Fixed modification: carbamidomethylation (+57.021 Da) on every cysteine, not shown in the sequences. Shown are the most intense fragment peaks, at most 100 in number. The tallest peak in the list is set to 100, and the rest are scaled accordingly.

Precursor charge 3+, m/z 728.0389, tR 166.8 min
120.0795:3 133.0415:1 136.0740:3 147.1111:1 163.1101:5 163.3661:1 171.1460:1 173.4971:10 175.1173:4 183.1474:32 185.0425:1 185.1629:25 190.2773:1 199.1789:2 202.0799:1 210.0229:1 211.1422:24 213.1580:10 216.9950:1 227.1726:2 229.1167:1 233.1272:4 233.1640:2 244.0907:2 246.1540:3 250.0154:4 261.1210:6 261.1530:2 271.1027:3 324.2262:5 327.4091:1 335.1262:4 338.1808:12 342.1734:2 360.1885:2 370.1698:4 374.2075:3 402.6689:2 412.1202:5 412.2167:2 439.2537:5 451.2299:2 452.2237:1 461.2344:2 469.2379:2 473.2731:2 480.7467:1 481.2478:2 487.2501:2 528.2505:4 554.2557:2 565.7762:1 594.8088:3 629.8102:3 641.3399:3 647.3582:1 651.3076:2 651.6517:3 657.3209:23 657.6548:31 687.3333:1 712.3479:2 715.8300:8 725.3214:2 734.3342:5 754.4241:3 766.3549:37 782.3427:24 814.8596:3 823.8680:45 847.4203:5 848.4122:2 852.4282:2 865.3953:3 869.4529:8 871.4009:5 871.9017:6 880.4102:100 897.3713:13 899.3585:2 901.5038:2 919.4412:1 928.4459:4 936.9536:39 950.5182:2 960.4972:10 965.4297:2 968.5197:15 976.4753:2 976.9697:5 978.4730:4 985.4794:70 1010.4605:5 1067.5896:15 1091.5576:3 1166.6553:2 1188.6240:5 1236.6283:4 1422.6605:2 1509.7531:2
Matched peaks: y1 +R at 175.1173; y2 +Y at 338.1808; y4 +SE at 554.2557; y6 +GN at 725.3214; y7 +G at 782.3427; y8 +D at 897.3713; y9 +I at 1010.4605; y11 +II at 1236.6283; y13^2 +GD(+21.98) at 715.8300; y14^2 +T at 766.3549; y15^2 +D at 823.8680; y16^2 +L at 880.4102; y17^2 +L at 936.9536; y18^2 +P at 985.4794; y18^3 at 657.3209; b2 +LV at 213.1580; y15-18^2 at 814.8596; y16-18^2 at 871.4009; y16-17^2 at 871.9017; y17-17^2 at 928.4459; y18-18^2 at 976.4753; y18-17^2 at 976.9697; a2 at 185.1629; precursor^2 at 1091.5576; internal PL-28 at 183.1474; internal PL at 211.1422; internal LD at 229.1167; internal PLL at 324.2262; internal PLLD at 439.2537; Y immonium at 136.0740; y18^3+i at 657.6548
Peptide: LVPLLDTGDIIIDGGNSEYR and a sodium ion in place of a proton (+21.982 Da), position not fixed by the fragments
Certainty: 90%
Runners-up: none found
Source protein: 6-phosphogluconate dehydrogenase, decarboxylating (Pgd, Q9DCD0)
Location: 88-107
Precursor neutral mass: 2181.095 Da

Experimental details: Sample organism: Mus musculus. Protease: trypsin. Acquisition details: instrument Orbitrap Fusion Lumos, fragmentation HCD.